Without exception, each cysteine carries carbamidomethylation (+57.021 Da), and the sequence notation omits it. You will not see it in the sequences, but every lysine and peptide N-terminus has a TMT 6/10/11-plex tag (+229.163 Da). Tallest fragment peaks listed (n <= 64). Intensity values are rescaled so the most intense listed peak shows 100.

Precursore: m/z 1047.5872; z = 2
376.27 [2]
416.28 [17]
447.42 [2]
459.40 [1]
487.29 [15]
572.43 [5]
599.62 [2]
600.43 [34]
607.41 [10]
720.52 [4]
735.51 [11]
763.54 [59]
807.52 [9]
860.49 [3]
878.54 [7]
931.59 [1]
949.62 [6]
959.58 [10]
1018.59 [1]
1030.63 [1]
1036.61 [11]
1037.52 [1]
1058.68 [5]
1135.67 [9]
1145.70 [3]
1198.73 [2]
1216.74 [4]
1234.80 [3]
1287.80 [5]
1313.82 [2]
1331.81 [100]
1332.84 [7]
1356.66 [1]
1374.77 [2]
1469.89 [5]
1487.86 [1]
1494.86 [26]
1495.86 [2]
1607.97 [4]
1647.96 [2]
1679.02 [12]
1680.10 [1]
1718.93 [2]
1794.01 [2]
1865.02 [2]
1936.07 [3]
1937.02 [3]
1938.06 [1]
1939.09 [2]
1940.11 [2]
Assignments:
y1	376.27
b2	416.28
y2	447.42
a3	459.40
b3	487.29
a4	572.43
b4	600.43
y3	607.41
y4	720.52
a5	735.51
b5	763.54
y5	807.52
b6	860.49
y6	878.54
y7	949.62
b7	959.58
y8-H2O	1018.59
y8	1036.61
y8 M+1	1037.52
b8	1058.68
y9	1135.67
b9	1145.70
b10-H2O	1198.73
y10	1234.80
b11	1287.80
y11-H2O	1313.82
y11	1331.81
y11 M+1	1332.84
b12	1374.77
b13-H2O	1469.89
b13	1487.86
y12	1494.86
y12 M+1	1495.86
y13	1607.97
b14	1647.96
y14	1679.02
y14 M+1	1680.10
b15	1718.93
y15	1794.01
Sequences that fit: {"ADALYPVVSAASICAK": "almost certain"}
Mass error: +0.1 ppm; Matched intensity: 95%; Bond coverage: 15 of 15; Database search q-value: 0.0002; Source protein: Ribonuclease H2 subunit A (RNASEH2A, O75792); Organism: Homo sapiens; Measured neutral mass: 2093.160 Da; Residues whose order the peaks leave open: none

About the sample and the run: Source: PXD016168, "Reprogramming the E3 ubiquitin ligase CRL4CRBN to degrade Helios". Sample organism: Homo sapiens. Sample conditions: run type: fraction series; strain: Jurkat; material: cells; health: T-cell acute lymphoblastic leukemia cell line; time: 4 hours; tmt channels: vehicle (DMSO) x3, ALV1 1 µM, ALV2 1 µM; fraction: 22. The peptides come from proteins digested with trypsin. The measurements used Orbitrap Fusion Lumos as the mass spectrometer and CID for fragmentation. Fragment masses are of low resolution, good to about 0.5 m/z.